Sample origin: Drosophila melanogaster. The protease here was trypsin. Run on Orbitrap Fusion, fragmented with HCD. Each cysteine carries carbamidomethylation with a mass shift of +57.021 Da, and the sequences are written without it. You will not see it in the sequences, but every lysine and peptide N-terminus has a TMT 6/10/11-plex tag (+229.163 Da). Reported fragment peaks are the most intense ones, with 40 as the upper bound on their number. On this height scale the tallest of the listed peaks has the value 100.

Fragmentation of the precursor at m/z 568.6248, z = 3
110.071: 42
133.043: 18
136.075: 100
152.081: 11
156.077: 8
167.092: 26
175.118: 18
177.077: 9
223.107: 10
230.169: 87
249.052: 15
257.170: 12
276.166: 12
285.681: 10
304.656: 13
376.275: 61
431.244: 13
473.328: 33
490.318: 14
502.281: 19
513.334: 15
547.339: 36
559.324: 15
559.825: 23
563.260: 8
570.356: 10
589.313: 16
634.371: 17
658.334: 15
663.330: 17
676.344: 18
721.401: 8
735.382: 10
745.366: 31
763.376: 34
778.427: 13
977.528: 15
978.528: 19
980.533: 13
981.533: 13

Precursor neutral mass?
By the relation M = (m/z − 1.00728) × 3, M is 1702.853 Da.

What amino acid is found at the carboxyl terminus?
Lysine [K].

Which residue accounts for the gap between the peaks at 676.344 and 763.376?
The spacing comes out at 87.032. That corresponds to serine (S), residue mass 87.032.

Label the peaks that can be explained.
immonium Y = 136.075, cleaved tag = 230.169, y1 = 376.275, y3 = 547.339, b6 = 763.376, b6-H2O = 745.366, b3 = 502.281, b5 = 676.344, y4 = 634.371, b4 = 589.313, b5-H2O = 658.334, y2 = 490.318, b2 = 431.244, y6 = 778.427, a6 = 735.382, y5 = 721.401

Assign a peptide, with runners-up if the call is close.
1. NSASSSYGSSGNK - 0.99

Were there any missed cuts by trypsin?
Zero missed sites.